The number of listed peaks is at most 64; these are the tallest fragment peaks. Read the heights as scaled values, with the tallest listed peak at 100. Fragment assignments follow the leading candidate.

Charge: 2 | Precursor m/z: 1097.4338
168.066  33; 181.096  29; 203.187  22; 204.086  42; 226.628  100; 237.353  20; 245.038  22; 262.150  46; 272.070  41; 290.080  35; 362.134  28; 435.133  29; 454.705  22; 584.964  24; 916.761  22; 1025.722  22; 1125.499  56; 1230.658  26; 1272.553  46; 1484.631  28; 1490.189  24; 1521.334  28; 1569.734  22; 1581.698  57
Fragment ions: {"262.15": "y2", "1125.50": "y9", "1581.70": "y13", "290.08": "b2", "272.07": "b2-H2O", "435.13": "b3-H2O"}
ID: EC(+57.02)YC(+57.02)PPDFPSALYC(+57.02)D(+57.02)SR, probability 35%

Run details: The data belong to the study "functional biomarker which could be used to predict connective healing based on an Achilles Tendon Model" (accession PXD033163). Sample species: Homo sapiens. The sample: material: Achilles tendon biopsy; clinical group: acute Achilles tendon rupture; method: C18 nanoLC, Q Exactive HF, data-dependent HCD. Enzymatic digestion was performed using trypsin. Fragmented by HCD.